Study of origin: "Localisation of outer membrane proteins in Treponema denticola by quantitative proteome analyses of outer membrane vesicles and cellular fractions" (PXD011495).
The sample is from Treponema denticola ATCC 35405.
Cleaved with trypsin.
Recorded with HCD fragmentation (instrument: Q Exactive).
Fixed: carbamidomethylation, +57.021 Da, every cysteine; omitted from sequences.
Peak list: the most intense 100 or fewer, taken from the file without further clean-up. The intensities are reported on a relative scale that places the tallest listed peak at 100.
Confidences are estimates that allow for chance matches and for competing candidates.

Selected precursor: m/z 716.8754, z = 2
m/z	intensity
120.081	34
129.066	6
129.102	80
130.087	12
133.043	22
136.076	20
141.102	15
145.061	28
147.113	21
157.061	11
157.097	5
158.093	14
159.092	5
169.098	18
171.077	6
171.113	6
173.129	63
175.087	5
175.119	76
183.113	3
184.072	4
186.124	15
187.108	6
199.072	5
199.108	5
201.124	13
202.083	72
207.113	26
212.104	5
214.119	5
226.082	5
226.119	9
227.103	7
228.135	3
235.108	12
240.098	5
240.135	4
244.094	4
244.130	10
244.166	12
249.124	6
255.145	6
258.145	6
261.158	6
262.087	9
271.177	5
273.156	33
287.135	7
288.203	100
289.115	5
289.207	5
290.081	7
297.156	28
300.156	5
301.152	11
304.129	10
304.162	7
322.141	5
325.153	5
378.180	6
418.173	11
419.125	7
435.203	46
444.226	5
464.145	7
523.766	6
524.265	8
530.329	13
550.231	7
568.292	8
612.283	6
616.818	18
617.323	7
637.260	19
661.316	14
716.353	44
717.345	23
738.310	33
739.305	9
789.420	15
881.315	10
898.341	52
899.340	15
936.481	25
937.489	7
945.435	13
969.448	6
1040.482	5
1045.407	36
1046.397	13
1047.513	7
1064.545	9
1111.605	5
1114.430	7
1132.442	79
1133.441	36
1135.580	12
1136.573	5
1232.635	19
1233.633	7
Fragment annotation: F immonium (120.081), y1-NH3+ (158.093), a2+ (173.129), y1+ (175.119), b2-H2O+ (183.113), b2+ (201.124), y2-NH3+ (271.177), y2+ (288.203), y2+ M+1 (289.207), int PAQ (297.156), int PAQF (444.226), y8-H2O++ (523.766), y8-NH3++ (524.265), y9++ (568.292), y10++ (616.818), y10++ M+1 (617.323), y5+ (661.316), y6+ (789.420), y7+ (936.481), y7+ M+1 (937.489), y8-NH3+ (1047.513), y8+ (1064.545), y9+ (1135.580), y10+ (1232.635), y10+ M+1 (1233.633)
Top candidate: SLPAQFKEEDIR
Certainty: 99%
Runners-up: none
Modifications: none
Matched intensity: 31%
Bonds covered: 8 of 11
From protein: Serine aminopeptidase S33 domain-containing protein (TDE_0877, Q73PC2)
Location: 101-112
Protein's organism: Treponema denticola
Order not fixed by the main ion series: S1-L2, E8-D10
Likely interfering peptide: SGGVSFCTSDMER, charge 2, m/z 716.80; its peaks: b2+ (145.061), b3+ (202.083), b4+ (301.152), y2+ (304.162), y3+ (435.203), y4+ (550.231), y5+ (637.260), y6+ (738.310), y7+ (898.341), y8+ (1045.407), y9+ (1132.442)